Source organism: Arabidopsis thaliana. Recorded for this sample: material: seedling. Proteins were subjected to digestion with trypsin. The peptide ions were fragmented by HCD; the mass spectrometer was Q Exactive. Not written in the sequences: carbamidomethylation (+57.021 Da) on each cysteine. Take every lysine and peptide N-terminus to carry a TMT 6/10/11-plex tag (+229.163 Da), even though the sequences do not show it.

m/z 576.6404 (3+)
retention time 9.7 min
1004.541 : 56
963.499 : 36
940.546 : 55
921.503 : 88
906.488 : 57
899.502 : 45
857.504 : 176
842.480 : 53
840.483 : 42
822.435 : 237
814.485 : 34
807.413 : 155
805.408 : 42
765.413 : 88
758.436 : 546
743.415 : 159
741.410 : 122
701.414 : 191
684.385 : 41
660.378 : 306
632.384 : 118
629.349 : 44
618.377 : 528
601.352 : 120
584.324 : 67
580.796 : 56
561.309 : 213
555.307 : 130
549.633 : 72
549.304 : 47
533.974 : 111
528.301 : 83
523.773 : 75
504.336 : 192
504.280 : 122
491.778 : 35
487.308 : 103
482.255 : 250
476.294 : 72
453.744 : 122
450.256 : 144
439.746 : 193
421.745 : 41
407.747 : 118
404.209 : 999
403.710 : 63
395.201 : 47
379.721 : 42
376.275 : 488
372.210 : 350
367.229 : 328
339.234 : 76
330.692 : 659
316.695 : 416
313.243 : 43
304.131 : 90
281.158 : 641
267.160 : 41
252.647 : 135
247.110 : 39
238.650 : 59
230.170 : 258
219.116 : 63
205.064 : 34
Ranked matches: {"HHGVM(+15.99)VGM(+15.99)NQK": 0.99}
Modifications: oxidation on M5 and oxidation on M8 | Molecular formula: C67[13C]8H124N20[15N]2O20S2 | Calculated monoisotopic mass: 1726.9013 Da | Explained intensity: 76% | Backbone bonds with an ion: 10 of 10 | Observed mass: 1726.899 Da | Order not fixed by the main ion series: none
Peak identities: y1 +K = 376.275; y2 +Q = 504.336; y3 +N = 618.377; y4 +M(+15.99) = 765.413; y5 +G = 822.435; y6 +V = 921.503; b1 +H = 367.229; b2 2+ +H = 252.647; b3 +G = 561.309; b3 2+ = 281.158; b4 +V = 660.378; b4 2+ = 330.692; b5 +M(+15.99) = 807.413; b5 2+ = 404.209; b6 +V = 906.488; b6 2+ = 453.744; b7 +G = 963.499; b7 2+ = 482.255; y2-NH3 = 487.308; y3-NH3 = 601.352; y4-CH4SO = 701.414; y5-CH4SO = 758.436; y5-NH3 = 805.408; y6-CH4SO = 857.504; y7-CH4SO = 1004.541; b5-CH4SO = 743.415; b5-H2O 2+ = 395.201; b6-CH4SO = 842.480; b7-CH4SO = 899.502; a1 = 339.234; a2 = 476.294; a4 = 632.384; parent-CH4SO 3+ = 555.307; GM(+15.99) internal = 205.064; VM(+15.99)-CO internal = 219.116; VM(+15.99) internal = 247.110; GVM(+15.99) internal = 304.131; intact tag = 230.170